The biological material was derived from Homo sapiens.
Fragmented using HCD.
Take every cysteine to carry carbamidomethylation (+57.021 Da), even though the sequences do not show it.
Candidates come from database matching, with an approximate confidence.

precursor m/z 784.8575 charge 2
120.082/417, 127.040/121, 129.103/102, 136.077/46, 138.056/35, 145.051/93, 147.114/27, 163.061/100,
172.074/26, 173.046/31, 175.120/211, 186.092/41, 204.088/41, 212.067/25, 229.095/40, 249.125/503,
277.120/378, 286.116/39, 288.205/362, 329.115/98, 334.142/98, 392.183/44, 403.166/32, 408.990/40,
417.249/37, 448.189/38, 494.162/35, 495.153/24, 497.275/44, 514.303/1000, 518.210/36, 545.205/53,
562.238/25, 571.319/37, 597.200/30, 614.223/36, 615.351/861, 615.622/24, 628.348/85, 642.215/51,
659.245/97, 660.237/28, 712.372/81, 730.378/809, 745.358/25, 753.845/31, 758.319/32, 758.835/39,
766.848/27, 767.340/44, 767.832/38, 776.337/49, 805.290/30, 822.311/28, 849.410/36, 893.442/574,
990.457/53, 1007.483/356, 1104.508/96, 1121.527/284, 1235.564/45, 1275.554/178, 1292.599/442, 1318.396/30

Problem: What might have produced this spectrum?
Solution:
#1 FEGNNNYDTPELR 0.99

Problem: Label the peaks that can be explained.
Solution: immonium F (120.082), immonium Y (136.077), int. GN (172.074), y1 (175.120), int. NN (229.095), a2 (249.125), b2 (277.120), int. GNN (286.116), y2 (288.205), b3 (334.142), y3 (417.249), b4 (448.189), y4-NH3 (497.275), y4 (514.303), b5-NH3 (545.205), y5 (615.351), b6-NH3 (659.245), y6-H2O (712.372), y6 (730.378), b7-NH3 (822.311), y7 (893.442), y8-NH3 (990.457), y8 (1007.483), y9-NH3 (1104.508), y9 (1121.527), y10 (1235.564), y11 (1292.599)

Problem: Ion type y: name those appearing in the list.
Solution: y1, y2, y3, y4, y5, y6, y7, y8, y9, y10 and y11.